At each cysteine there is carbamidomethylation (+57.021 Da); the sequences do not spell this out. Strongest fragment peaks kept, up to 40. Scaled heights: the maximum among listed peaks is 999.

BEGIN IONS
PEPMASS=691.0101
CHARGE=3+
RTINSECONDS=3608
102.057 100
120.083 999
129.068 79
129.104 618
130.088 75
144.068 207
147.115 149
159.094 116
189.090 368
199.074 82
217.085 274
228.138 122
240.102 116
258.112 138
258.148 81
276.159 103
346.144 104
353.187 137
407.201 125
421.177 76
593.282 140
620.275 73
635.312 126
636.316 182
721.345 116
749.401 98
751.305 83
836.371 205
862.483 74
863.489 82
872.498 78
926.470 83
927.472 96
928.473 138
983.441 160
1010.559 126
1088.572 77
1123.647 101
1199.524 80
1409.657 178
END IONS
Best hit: DTFGLKPISEFDQWMEK
Reliability: firm
Other candidates: n/a
Molecular formula: C95H139N21O29S; Theoretical neutral mass: 2069.9768 Da; Backbone bonds with an ion: 11 of 16; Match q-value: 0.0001; From protein: Ethanolamine ammonia-lyase large subunit (eutB, A0A1D2LK93); Position in protein: 417-433; Species: Brochothrix thermosphacta; Order taken from the database: D1-T2, F3-G4, L5-K6, P7-I8, S9-E10
Peak labels: {"102.057": "immonium E", "120.083": "immonium F", "129.104": "y1-H2O", "130.088": "y1-NH3", "147.115": "y1", "159.094": "immonium W", "189.090": "a2", "199.074": "b2-H2O", "217.085": "b2", "258.148": "y2-H2O", "276.159": "y2", "346.144": "b3-H2O", "407.201": "y3", "421.177": "b4", "593.282": "y4", "721.345": "y5", "836.371": "y6", "872.498": "b8", "983.441": "y7", "1088.572": "b10", "1199.524": "y9", "1409.657": "y11"}

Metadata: Conditions of this sample: material: bacterial cells; medium: meat simulation medium; time: exponential growth phase. Protease used: trypsin. Fragmentation was carried out by HCD, with Q Exactive HF-X as the instrument.